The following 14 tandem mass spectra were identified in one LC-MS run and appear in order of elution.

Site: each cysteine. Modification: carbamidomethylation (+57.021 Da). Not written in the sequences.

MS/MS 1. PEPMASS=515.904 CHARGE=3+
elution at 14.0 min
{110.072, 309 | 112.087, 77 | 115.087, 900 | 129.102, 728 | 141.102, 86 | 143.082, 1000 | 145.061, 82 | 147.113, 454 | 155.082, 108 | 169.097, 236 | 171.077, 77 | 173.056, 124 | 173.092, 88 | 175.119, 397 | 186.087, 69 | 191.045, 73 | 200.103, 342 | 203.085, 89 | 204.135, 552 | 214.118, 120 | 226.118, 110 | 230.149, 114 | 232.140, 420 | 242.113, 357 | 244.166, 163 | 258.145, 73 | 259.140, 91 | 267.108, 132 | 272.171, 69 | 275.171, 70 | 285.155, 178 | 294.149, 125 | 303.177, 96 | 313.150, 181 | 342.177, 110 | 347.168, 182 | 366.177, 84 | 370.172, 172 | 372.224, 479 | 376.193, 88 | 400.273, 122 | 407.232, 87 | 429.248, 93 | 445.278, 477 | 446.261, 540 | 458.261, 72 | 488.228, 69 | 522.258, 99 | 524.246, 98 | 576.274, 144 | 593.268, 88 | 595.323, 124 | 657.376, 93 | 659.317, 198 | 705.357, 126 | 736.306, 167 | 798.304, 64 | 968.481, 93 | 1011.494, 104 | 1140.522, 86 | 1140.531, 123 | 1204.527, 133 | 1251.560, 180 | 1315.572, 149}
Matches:
* AAAQGDGSTQHDLM[+15.9949]K (very strong, 99%)
Elemental formula: C61H100N20O25S
Share of listed intensity explained: 39%
Cleavages seen: 9 of 14
Precursor neutral mass: 1544.690 Da
Annotated peaks:
m/z 147.113: y1
m/z 294.149: y2
m/z 407.232: y3
m/z 522.258: y4
m/z 659.317: y5
m/z 488.228: y8^2
m/z 1204.527: y11
m/z 143.082: b2
m/z 214.118: b3
m/z 342.177: b4
m/z 129.102: y1-18
m/z 230.149: y2-64
m/z 458.261: y4-64
m/z 595.323: y5-64
m/z 968.481: y9-64
m/z 1140.531: y11-64
m/z 115.087: a2
m/z 366.177: HDL internal
m/z 110.072: immonium H

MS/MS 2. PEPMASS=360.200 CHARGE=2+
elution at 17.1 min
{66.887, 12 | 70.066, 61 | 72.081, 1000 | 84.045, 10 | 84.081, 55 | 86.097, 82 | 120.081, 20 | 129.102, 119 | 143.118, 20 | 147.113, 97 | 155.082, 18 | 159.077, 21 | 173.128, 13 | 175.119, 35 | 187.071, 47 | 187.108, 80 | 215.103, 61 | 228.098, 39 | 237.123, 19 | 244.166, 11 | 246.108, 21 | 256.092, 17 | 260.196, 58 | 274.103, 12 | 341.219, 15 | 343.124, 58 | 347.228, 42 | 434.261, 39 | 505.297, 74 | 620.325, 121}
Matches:
* VDASSLK (very strong, 99%)
Elemental formula: C30H54N8O12
Share of listed intensity explained: 87%
Cleavages seen: 6 of 6
Precursor neutral mass: 718.385 Da
Annotated peaks:
m/z 147.113: y1
m/z 260.196: y2
m/z 347.228: y3
m/z 434.261: y4
m/z 505.297: y5
m/z 620.325: y6
m/z 215.103: b2
m/z 129.102: y1-18
m/z 187.108: a2
m/z 159.077: AS internal
m/z 187.071: DA internal
m/z 228.098: ASS-18 internal
m/z 246.108: ASS internal
m/z 256.092: DAS-18 internal
m/z 274.103: DAS internal
m/z 72.081: immonium V
m/z 84.081: immonium K-17
m/z 86.097: immonium L/I

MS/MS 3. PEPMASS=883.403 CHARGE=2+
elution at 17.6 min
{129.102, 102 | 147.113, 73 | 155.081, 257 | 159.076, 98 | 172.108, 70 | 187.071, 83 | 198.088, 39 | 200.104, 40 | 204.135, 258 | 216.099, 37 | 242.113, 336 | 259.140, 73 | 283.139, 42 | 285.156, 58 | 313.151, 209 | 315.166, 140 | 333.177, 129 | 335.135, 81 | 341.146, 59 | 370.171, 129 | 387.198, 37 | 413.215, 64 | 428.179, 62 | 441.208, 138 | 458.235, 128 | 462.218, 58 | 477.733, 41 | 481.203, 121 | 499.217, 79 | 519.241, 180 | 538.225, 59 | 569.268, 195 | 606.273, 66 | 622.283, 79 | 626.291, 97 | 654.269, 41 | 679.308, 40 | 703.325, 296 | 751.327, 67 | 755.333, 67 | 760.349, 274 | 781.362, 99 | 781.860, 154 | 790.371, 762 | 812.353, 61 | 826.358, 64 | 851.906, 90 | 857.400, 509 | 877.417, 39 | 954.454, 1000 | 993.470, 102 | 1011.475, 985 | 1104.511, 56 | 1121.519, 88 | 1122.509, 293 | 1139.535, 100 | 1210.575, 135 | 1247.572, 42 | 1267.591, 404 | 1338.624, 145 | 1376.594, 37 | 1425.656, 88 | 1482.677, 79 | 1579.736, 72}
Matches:
* GEPGSAGAQGPPGPSGEEGK (very strong, 99%)
Elemental formula: C72H112N22O30
Share of listed intensity explained: 87%
Cleavages seen: 18 of 19
Precursor neutral mass: 1764.791 Da
Annotated peaks:
m/z 147.113: y1
m/z 204.135: y2
m/z 333.177: y3
m/z 462.218: y4
m/z 519.241: y5
m/z 606.273: y6
m/z 703.325: y7
m/z 760.349: y8
m/z 857.400: y9
m/z 954.454: y10
m/z 477.733: y10^2
m/z 1011.475: y11
m/z 1139.535: y12
m/z 1210.575: y13
m/z 1267.591: y14
m/z 1338.624: y15
m/z 1425.656: y16
m/z 1482.677: y17
m/z 1579.736: y18
m/z 790.371: y18^2
m/z 187.071: b2
m/z 341.146: b4
m/z 428.179: b5
m/z 499.217: b6
m/z 755.333: b9
m/z 812.353: b10
m/z 1247.572: b15
m/z 129.102: y1-18
m/z 315.166: y3-18
m/z 993.470: y11-18
m/z 1121.519: y12-18
m/z 1122.509: y12-17
m/z 781.362: y18-18^2
m/z 781.860: y18-17^2
m/z 481.203: b6-18
m/z 538.225: b7-18
m/z 159.076: a2
m/z 313.151: a4
m/z 155.081: PG internal
m/z 172.108: AQ-28 internal
m/z 198.088: GSA-18 internal
m/z 200.104: AQ internal
m/z 216.099: GSA internal
m/z 242.113: PGS internal
m/z 283.139: QGP internal
m/z 370.171: PGSAG internal
m/z 441.208: PGSAGA internal

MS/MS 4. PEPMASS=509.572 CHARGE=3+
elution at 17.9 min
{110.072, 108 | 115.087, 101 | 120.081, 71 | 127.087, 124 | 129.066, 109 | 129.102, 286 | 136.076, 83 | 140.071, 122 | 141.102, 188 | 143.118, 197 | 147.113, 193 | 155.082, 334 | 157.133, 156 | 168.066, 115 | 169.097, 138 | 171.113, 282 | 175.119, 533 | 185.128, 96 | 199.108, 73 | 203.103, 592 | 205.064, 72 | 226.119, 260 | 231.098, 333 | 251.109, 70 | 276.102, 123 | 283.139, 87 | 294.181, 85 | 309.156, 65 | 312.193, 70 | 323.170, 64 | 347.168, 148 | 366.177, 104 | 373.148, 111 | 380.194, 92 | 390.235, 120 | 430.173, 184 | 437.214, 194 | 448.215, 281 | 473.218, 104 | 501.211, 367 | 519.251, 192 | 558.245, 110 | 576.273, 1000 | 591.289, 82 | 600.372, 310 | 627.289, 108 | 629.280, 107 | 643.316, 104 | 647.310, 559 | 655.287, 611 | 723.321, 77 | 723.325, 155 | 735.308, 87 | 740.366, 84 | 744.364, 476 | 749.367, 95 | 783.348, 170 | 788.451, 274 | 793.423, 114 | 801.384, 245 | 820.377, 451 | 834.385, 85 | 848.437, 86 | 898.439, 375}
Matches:
* GAPGAM[+15.9949]GAPGPAGATGDR (very strong, 99%)
Elemental formula: C61H99N21O23S
Share of listed intensity explained: 43%
Cleavages seen: 13 of 17
Precursor neutral mass: 1525.694 Da
Annotated peaks:
m/z 175.119: y1
m/z 347.168: y3
m/z 448.215: y4
m/z 519.251: y5
m/z 576.273: y6
m/z 647.310: y7
m/z 744.364: y8
m/z 801.384: y9
m/z 898.439: y10
m/z 129.066: b2
m/z 226.119: b3
m/z 283.139: b4
m/z 501.211: b6
m/z 783.348: b10
m/z 437.214: b6-64
m/z 473.218: a6
m/z 276.102: GAM[+15.9949] internal
m/z 323.170: APGP internal
m/z 380.194: PGPAG internal
m/z 430.173: PGAM[+15.9949]G internal

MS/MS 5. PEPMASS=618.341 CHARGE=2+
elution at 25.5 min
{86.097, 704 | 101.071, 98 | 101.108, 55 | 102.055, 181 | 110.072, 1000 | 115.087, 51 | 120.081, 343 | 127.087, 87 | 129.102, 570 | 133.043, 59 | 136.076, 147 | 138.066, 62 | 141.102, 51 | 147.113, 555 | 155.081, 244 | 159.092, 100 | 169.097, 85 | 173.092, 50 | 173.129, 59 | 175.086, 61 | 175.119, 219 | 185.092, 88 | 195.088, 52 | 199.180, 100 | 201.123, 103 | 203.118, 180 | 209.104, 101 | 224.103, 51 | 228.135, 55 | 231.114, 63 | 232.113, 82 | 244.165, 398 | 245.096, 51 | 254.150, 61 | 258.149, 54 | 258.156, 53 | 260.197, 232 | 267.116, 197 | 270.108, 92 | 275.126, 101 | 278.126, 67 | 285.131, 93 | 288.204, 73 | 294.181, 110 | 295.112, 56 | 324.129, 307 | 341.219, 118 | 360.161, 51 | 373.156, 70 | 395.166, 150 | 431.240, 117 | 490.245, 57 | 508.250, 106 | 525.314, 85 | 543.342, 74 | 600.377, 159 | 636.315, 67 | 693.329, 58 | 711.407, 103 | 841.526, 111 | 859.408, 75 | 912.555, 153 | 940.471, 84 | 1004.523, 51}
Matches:
* EGHALQGPSVLK (very strong, 99%)
Elemental formula: C54H90N16O17
Share of listed intensity explained: 59%
Cleavages seen: 8 of 11
Precursor neutral mass: 1234.667 Da
Annotated peaks:
m/z 147.113: y1
m/z 260.197: y2
m/z 543.342: y5
m/z 600.377: y6
m/z 841.526: y8
m/z 912.555: y9
m/z 525.314: y10^2
m/z 324.129: b3
m/z 395.166: b4
m/z 508.250: b5
m/z 636.315: b6
m/z 693.329: b7
m/z 129.102: y1-18
m/z 711.407: y7-17
m/z 490.245: b5-18
m/z 859.408: b9-18
m/z 102.055: a1
m/z 127.087: GP-28 internal
m/z 155.081: GP internal
m/z 185.092: PS internal
m/z 195.088: GH internal
m/z 209.104: HA internal
m/z 86.097: immonium L/I
m/z 101.071: immonium Q
m/z 101.108: immonium K
m/z 110.072: immonium H

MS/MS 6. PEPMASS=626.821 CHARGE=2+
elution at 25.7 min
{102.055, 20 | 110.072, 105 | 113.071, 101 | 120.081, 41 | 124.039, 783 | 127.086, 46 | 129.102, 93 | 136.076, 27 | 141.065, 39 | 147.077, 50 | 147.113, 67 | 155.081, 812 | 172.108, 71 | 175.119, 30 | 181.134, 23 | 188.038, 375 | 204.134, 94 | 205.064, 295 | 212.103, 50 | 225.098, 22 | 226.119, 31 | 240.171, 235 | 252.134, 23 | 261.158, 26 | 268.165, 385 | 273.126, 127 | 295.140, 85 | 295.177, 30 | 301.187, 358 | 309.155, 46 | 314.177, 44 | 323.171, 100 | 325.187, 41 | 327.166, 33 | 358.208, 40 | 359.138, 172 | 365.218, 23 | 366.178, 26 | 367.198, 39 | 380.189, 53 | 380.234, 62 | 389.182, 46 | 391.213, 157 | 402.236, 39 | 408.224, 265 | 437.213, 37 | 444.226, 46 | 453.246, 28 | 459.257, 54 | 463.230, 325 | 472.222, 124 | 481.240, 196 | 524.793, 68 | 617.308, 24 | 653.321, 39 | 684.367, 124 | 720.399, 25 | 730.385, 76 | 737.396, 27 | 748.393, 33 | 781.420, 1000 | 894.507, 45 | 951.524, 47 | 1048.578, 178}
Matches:
* GM[+15.9949]PGLPGPAGTPGK (very strong, 99%)
Elemental formula: C54H89N15O17S
Share of listed intensity explained: 53%
Cleavages seen: 11 of 13
Precursor neutral mass: 1251.627 Da
Annotated peaks:
m/z 147.113: y1
m/z 204.134: y2
m/z 301.187: y3
m/z 402.236: y4
m/z 459.257: y5
m/z 314.177: y7^2
m/z 684.367: y8
m/z 781.420: y9
m/z 391.213: y9^2
m/z 894.507: y10
m/z 951.524: y11
m/z 1048.578: y12
m/z 524.793: y12^2
m/z 205.064: b2
m/z 359.138: b4
m/z 472.222: b5
m/z 129.102: y1-18
m/z 141.065: b2-64
m/z 295.140: b4-64
m/z 408.224: b5-64
m/z 730.385: b9-64
m/z 444.226: a5
m/z 226.119: GPA internal
m/z 252.134: PGP internal
m/z 268.165: PGL internal
m/z 323.171: PGPA internal
m/z 325.187: GLPG internal
m/z 327.166: PAGT internal
m/z 365.218: PGLP internal
m/z 481.240: PGPAGT internal

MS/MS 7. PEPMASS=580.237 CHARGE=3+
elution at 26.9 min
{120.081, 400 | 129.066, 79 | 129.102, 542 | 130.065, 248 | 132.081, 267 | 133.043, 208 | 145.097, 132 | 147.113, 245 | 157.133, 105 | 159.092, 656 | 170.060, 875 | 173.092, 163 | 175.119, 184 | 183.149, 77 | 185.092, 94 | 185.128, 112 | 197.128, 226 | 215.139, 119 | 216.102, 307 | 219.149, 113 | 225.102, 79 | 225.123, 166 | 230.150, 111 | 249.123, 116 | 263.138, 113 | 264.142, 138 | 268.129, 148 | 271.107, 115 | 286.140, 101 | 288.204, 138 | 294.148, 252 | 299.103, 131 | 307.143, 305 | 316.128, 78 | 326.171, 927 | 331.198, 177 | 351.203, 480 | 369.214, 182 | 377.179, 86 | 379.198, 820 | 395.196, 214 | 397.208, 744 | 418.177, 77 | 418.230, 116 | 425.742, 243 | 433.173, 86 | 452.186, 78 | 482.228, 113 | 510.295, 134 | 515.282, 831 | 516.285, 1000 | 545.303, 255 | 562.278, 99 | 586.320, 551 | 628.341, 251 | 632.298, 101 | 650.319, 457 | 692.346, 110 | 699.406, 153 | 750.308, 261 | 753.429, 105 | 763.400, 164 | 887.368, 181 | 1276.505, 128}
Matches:
* WEFTCQHGEQECK (strong, 90%)
Elemental formula: C73H103N21O25S2
Share of listed intensity explained: 19%
Cleavages seen: 6 of 12
Precursor neutral mass: 1737.689 Da
Annotated peaks:
m/z 147.113: y1
m/z 307.143: y2
m/z 750.308: y6
m/z 887.368: y7
m/z 1276.505: y10
m/z 316.128: b2
m/z 129.102: y1-18
m/z 418.177: y3-18
m/z 120.081: immonium F
m/z 133.043: immonium C(cam)
m/z 159.092: immonium W

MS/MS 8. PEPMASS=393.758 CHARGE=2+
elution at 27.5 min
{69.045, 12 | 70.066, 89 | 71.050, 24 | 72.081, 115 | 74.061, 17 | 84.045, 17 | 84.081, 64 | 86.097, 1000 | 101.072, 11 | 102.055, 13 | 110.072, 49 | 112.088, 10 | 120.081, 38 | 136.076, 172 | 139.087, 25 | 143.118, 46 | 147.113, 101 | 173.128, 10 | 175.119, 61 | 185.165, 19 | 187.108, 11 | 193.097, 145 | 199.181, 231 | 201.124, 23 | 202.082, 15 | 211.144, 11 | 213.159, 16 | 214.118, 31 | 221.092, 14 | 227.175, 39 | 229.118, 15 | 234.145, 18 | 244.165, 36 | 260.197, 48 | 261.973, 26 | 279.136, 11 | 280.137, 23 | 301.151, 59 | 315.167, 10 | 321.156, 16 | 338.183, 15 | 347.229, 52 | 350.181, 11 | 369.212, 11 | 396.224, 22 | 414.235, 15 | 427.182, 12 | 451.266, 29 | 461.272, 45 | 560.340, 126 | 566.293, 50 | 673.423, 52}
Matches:
* IIVNSLK (very strong, 98%)
Elemental formula: C36H67N9O10
Share of listed intensity explained: 66%
Cleavages seen: 6 of 6
Precursor neutral mass: 785.501 Da
Annotated peaks:
m/z 147.113: y1
m/z 260.197: y2
m/z 347.229: y3
m/z 461.272: y4
m/z 560.340: y5
m/z 673.423: y6
m/z 227.175: b2
m/z 199.181: a2
m/z 173.128: SL-28 internal
m/z 185.165: IV-28 internal
m/z 201.124: SL internal
m/z 202.082: NS internal
m/z 213.159: IV internal
m/z 214.118: VN internal
m/z 301.151: VNS internal
m/z 315.167: NSL internal
m/z 414.235: IVNS internal
m/z 72.081: immonium V
m/z 84.081: immonium K-17
m/z 86.097: immonium L/I

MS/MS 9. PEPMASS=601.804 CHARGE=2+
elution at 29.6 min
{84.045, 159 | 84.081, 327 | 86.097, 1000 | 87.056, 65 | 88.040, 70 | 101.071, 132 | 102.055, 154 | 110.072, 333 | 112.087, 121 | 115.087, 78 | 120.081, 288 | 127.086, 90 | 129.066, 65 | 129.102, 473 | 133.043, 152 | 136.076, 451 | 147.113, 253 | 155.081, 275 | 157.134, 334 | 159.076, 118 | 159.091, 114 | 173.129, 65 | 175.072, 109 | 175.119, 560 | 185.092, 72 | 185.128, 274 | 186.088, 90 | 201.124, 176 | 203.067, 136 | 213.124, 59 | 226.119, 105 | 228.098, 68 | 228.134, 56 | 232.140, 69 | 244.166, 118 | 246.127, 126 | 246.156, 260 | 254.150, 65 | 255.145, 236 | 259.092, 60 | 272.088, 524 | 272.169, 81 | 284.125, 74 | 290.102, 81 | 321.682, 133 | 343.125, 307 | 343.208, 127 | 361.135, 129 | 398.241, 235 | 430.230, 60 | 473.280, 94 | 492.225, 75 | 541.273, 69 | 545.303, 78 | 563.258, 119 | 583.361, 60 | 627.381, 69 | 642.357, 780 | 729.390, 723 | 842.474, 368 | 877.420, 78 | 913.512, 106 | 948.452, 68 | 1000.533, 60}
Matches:
* DSSALSPGLEAR (very strong, 99%)
Elemental formula: C49H83N15O20
Share of listed intensity explained: 59%
Cleavages seen: 8 of 11
Precursor neutral mass: 1201.593 Da
Annotated peaks:
m/z 175.119: y1
m/z 246.156: y2
m/z 545.303: y5
m/z 642.357: y6
m/z 321.682: y6^2
m/z 729.390: y7
m/z 842.474: y8
m/z 913.512: y9
m/z 203.067: b2
m/z 290.102: b3
m/z 361.135: b4
m/z 272.088: b3-18
m/z 343.125: b4-18
m/z 88.040: a1
m/z 175.072: a2
m/z 127.086: PG-28 internal
m/z 155.081: PG internal
m/z 157.134: AL-28 internal
m/z 159.076: SA internal
m/z 173.129: LS-28 internal
m/z 185.092: SP internal
m/z 185.128: AL internal
m/z 201.124: LS internal
m/z 84.045: immonium E-18
m/z 86.097: immonium L/I
m/z 102.055: immonium E
m/z 112.087: immonium R-17

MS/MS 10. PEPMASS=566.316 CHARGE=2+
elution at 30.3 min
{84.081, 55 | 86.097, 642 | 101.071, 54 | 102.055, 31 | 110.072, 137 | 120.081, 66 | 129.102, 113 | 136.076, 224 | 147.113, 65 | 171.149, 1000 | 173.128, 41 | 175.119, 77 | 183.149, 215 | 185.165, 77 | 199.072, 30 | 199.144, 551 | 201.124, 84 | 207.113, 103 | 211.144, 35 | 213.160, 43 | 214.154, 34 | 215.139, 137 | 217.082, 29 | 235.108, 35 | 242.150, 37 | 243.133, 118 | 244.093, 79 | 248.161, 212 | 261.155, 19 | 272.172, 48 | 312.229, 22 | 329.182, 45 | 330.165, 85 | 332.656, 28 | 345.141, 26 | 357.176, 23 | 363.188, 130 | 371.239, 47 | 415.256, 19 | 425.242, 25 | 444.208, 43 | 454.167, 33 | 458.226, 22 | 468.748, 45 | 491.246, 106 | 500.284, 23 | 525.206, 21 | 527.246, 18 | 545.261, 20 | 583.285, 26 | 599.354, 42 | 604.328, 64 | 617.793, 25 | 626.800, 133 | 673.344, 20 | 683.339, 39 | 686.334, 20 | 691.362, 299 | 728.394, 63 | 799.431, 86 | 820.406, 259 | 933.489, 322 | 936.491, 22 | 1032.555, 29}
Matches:
* VVIESLQDTK (very strong, 99%)
Elemental formula: C49H86N12O18
Share of listed intensity explained: 74%
Cleavages seen: 9 of 9
Precursor neutral mass: 1130.617 Da
Annotated peaks:
m/z 147.113: y1
m/z 248.161: y2
m/z 363.188: y3
m/z 491.246: y4
m/z 604.328: y5
m/z 691.362: y6
m/z 820.406: y7
m/z 933.489: y8
m/z 1032.555: y9
m/z 199.144: b2
m/z 312.229: b3
m/z 129.102: y1-18
m/z 171.149: a2
m/z 173.128: SL-28 internal
m/z 185.165: VI-28 internal
m/z 199.072: ES-18 internal
m/z 201.124: SL internal
m/z 213.160: VI internal
m/z 214.154: LQ-28 internal
m/z 215.139: IE-28 internal
m/z 217.082: ES internal
m/z 242.150: LQ internal
m/z 243.133: IE internal
m/z 244.093: QD internal
m/z 329.182: SLQ internal
m/z 330.165: IES internal
m/z 345.141: QDT internal
m/z 357.176: LQD internal
m/z 444.208: SLQD internal
m/z 458.226: ESLQ internal
m/z 84.081: immonium K-17
m/z 86.097: immonium L/I
m/z 101.071: immonium Q
m/z 102.055: immonium E

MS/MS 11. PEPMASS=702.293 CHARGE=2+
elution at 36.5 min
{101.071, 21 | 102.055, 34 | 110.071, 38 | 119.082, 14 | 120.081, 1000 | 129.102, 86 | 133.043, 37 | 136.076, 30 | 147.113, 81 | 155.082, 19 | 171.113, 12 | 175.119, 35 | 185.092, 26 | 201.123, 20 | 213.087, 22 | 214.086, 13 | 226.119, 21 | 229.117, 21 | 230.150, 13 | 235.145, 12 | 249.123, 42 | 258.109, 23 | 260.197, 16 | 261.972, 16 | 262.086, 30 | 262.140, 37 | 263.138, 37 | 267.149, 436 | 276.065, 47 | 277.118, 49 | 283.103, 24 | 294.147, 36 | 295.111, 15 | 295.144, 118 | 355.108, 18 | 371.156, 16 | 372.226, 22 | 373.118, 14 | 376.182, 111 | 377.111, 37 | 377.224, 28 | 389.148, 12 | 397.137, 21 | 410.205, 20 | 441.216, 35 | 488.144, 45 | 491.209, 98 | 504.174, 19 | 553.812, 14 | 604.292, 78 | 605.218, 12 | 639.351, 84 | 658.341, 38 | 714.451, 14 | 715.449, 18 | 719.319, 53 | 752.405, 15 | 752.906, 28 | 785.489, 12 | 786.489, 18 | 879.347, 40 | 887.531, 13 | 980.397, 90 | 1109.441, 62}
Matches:
* FFETCDLDNDK (very strong, 99%)
Elemental formula: C60H86N14O23S
Share of listed intensity explained: 74%
Cleavages seen: 9 of 10
Precursor neutral mass: 1402.571 Da
Annotated peaks:
m/z 147.113: y1
m/z 262.140: y2
m/z 376.182: y3
m/z 491.209: y4
m/z 604.292: y5
m/z 719.319: y6
m/z 879.347: y7
m/z 980.397: y8
m/z 1109.441: y9
m/z 295.144: b2
m/z 129.102: y1-18
m/z 267.149: a2
m/z 201.123: DL-28 internal
m/z 229.117: DL internal
m/z 249.123: FE-28 internal
m/z 262.086: TC internal
m/z 276.065: CD internal
m/z 277.118: FE internal
m/z 377.111: TCD internal
m/z 389.148: CDL internal
m/z 504.174: CDLD internal
m/z 102.055: immonium E
m/z 120.081: immonium F
m/z 133.043: immonium C(cam)

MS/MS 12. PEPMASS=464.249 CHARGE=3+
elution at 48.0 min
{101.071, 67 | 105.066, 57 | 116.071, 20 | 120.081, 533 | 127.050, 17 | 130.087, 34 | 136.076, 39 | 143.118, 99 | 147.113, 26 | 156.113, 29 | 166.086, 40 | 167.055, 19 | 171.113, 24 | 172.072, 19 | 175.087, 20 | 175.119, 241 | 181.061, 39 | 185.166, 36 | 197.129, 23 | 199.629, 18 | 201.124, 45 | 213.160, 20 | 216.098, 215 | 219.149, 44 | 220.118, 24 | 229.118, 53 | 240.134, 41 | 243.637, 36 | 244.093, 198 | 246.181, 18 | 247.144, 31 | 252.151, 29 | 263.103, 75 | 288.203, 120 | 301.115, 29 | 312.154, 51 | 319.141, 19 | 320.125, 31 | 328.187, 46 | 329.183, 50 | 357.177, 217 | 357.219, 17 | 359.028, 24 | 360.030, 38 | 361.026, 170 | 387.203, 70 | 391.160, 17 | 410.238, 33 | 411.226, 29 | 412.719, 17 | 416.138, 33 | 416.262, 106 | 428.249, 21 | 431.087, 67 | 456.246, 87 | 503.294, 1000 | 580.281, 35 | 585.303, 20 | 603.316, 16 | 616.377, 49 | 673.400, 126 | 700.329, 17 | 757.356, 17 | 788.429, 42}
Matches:
* QDIVFDGISQIR (very strong, 99%)
Elemental formula: C61H99N17O20
Share of listed intensity explained: 77%
Cleavages seen: 10 of 11
Precursor neutral mass: 1389.725 Da
Annotated peaks:
m/z 175.119: y1
m/z 288.203: y2
m/z 416.262: y3
m/z 503.294: y4
m/z 252.151: y4^2
m/z 616.377: y5
m/z 673.400: y6
m/z 788.429: y7
m/z 244.093: b2
m/z 357.177: b3
m/z 456.246: b4
m/z 603.316: b5
m/z 243.637: y4-17^2
m/z 585.303: b5-18
m/z 700.329: b6-18
m/z 757.356: b7-18
m/z 101.071: a1
m/z 216.098: a2
m/z 329.183: a3
m/z 428.249: a4
m/z 143.118: GI-28 internal
m/z 171.113: GI internal
m/z 185.166: IV-28 internal
m/z 201.124: IS internal
m/z 213.160: IV internal
m/z 219.149: VF-28 internal
m/z 229.118: DI internal
m/z 247.144: VF internal
m/z 263.103: FD internal
m/z 320.125: FDG internal
m/z 328.187: DIV internal
m/z 120.081: immonium F

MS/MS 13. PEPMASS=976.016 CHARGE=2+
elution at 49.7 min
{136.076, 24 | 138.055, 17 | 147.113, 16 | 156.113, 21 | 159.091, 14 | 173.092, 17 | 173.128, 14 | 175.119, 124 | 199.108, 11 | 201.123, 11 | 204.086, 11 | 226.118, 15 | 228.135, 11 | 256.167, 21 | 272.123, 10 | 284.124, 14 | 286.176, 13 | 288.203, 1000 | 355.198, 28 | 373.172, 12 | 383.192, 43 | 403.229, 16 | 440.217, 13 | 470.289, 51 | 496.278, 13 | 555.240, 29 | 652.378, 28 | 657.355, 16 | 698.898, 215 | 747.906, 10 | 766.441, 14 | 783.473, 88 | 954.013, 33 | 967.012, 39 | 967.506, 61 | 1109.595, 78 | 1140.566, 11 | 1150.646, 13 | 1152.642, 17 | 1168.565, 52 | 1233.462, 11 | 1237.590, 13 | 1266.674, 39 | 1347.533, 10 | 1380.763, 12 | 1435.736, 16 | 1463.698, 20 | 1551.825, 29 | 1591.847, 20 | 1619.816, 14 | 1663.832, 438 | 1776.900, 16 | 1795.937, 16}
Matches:
* [-17.0265]-QATVGDINTERPGLLDLR (very strong, 99%)
Elemental formula: C83H139N25O29
Share of listed intensity explained: 82%
Cleavages seen: 8 of 17
Precursor neutral mass: 1950.017 Da
Annotated peaks:
m/z 175.119: y1
m/z 288.203: y2
m/z 403.229: y3
m/z 783.473: y7
m/z 698.898: y12^2
m/z 284.124: b3
m/z 383.192: b4
m/z 440.217: b5
m/z 555.240: b6
m/z 1168.565: b11
m/z 1663.832: b16
m/z 1776.900: b17
m/z 766.441: y7-17
m/z 1152.642: y10-17
m/z 1266.674: y11-17
m/z 747.906: y13-17^2
m/z 1551.825: y14-17
m/z 355.198: a4
m/z 1140.566: a11
m/z 967.012: precursor-18^2
m/z 967.506: precursor-17^2
m/z 173.092: AT internal
m/z 173.128: TV-28 internal
m/z 201.123: TV internal
m/z 228.135: IN internal
m/z 272.123: VGD internal
m/z 373.172: TVGD internal
m/z 496.278: PGLLD internal

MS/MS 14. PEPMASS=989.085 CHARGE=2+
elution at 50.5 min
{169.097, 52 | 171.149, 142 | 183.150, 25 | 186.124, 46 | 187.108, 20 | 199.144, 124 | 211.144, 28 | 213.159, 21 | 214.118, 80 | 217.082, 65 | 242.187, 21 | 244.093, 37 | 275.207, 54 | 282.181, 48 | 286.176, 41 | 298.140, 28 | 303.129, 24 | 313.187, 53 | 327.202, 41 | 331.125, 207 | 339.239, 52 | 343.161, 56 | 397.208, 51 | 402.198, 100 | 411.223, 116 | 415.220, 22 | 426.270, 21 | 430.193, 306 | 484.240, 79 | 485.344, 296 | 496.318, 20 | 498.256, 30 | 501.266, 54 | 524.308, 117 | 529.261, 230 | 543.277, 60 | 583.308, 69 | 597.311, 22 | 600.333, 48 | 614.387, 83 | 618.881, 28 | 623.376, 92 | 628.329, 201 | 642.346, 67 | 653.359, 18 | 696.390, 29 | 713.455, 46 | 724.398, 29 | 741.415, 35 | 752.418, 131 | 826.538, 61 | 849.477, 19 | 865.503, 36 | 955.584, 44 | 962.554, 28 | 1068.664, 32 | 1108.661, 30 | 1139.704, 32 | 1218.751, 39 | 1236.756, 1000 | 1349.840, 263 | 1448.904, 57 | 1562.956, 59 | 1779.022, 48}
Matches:
* VVSENVIPALELVEPIKK (very strong, 99%)
Elemental formula: C91H157N21O27
Share of listed intensity explained: 84%
Cleavages seen: 14 of 17
Precursor neutral mass: 1976.155 Da
Annotated peaks:
m/z 275.207: y2
m/z 485.344: y4
m/z 614.387: y5
m/z 713.455: y6
m/z 826.538: y7
m/z 955.584: y8
m/z 1068.664: y9
m/z 1139.704: y10
m/z 1236.756: y11
m/z 618.881: y11^2
m/z 1349.840: y12
m/z 1448.904: y13
m/z 1562.956: y14
m/z 1779.022: y16
m/z 199.144: b2
m/z 286.176: b3
m/z 415.220: b4
m/z 529.261: b5
m/z 628.329: b6
m/z 741.415: b7
m/z 1218.751: y11-18
m/z 397.208: b4-18
m/z 171.149: a2
m/z 501.266: a5
m/z 600.333: a6
m/z 169.097: PA internal
m/z 183.150: IP-28 internal
m/z 186.124: NV-28 internal
m/z 187.108: VS internal
m/z 211.144: IP internal
m/z 213.159: VI internal
m/z 214.118: NV internal
m/z 217.082: SE internal
m/z 242.187: IK internal
m/z 244.093: EN internal
m/z 282.181: IPA internal
m/z 327.202: NVI internal
m/z 331.125: SEN internal
m/z 339.239: PIK internal
m/z 343.161: ENV internal
m/z 411.223: PALE internal
m/z 430.193: VSEN internal
m/z 524.308: PALEL internal
m/z 623.376: PALELV internal

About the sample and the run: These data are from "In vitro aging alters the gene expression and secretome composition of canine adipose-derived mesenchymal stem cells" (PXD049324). The sample was taken from Canis lupus familiaris. enzyme=trypsin. Mass spectrometer used: Q Exactive Plus.